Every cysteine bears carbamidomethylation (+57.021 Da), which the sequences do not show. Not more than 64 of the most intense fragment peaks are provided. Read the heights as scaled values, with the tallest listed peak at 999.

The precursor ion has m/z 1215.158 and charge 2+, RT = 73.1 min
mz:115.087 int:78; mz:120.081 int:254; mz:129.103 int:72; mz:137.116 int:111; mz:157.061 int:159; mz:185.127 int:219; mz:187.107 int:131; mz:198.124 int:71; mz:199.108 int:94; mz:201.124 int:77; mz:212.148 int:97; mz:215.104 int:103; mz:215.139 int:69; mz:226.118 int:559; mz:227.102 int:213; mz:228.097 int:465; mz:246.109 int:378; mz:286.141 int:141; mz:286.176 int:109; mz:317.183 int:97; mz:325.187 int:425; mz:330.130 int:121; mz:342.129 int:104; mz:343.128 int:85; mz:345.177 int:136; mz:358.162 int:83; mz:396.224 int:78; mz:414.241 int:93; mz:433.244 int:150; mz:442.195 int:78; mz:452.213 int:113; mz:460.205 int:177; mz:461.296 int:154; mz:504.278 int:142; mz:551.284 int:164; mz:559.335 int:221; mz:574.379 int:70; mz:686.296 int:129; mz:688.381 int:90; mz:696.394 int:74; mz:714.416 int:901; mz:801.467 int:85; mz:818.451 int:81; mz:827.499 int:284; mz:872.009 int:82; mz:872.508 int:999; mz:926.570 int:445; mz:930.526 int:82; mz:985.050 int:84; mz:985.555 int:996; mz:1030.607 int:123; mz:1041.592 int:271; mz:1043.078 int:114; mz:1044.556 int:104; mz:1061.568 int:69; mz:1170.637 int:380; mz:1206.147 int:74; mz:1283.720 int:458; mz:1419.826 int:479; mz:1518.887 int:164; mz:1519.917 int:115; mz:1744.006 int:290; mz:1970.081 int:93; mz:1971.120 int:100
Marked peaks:
m/z 185.127: y1 +R[+10.0083]
m/z 286.176: y2 +T
m/z 433.244: y3 +F
m/z 504.278: y4 +A
m/z 714.416: y6 +PL
m/z 827.499: y7 +L
m/z 926.570: y8 +V
m/z 1041.592: y9 +D
m/z 1170.637: y10 +E
m/z 1283.720: y11 +L
m/z 1419.826: y12 +K[+8.0142]
m/z 1518.887: y13 +V
m/z 1744.006: y15 +PQ
m/z 872.508: y15^2+
m/z 1970.081: y17 +PE
m/z 985.555: y17^2+
m/z 1043.078: y18^2+ +D
m/z 246.109: b3 +SSA
m/z 345.177: b4 +V
m/z 460.205: b5 +D
m/z 686.296: b7 +PE
m/z 696.394: y6-H2O
m/z 157.061: b2-H2O
m/z 228.097: b3-H2O
m/z 442.195: b5-H2O
m/z 317.183: a4
m/z 1206.147: prec-H2O^2+
m/z 187.107: int. VD-CO
m/z 198.124: int. PQ-CO
m/z 199.108: int. PE-CO
m/z 215.104: int. VD
m/z 226.118: int. PQ
m/z 227.102: int. PE
m/z 286.141: int. AVD
m/z 325.187: int. PQV
m/z 342.129: int. DPE
m/z 358.162: int. LED
m/z 452.213: int. PEPQ
m/z 461.296: int. PQVK[+8.0142]
m/z 551.284: int. PEPQV
m/z 574.379: int. PQVK[+8.0142]L
m/z 120.081: immonium F
Interpretation: SSAVDPEPQVK[+8.0142]LEDVLPLAFTR[+10.0083] [0.99]
Modifications: a heavy SILAC label on K11 and a heavy SILAC label on R22 | Molecular formula: C96[13C]12H175N21[15N]6O35 | Theoretical neutral mass: 2428.2969 Da | Intensity explained: 84% | Protein: Heterochromatin protein 1-binding protein 3 (HP1BP3, Q5SSJ5) | Position in protein: 248-269

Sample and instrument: Source organism: Homo sapiens. Sample details: strain: HEK293T; material: nuclear extract pull-down; extract: mononucleosome pull-down, in-gel digest; bait: H2AK119ub1 mononucleosome and unmodified H2A mononucleosome mixed. Digested with trypsin. The fragmentation method was HCD, and the measurements were made on Q Exactive.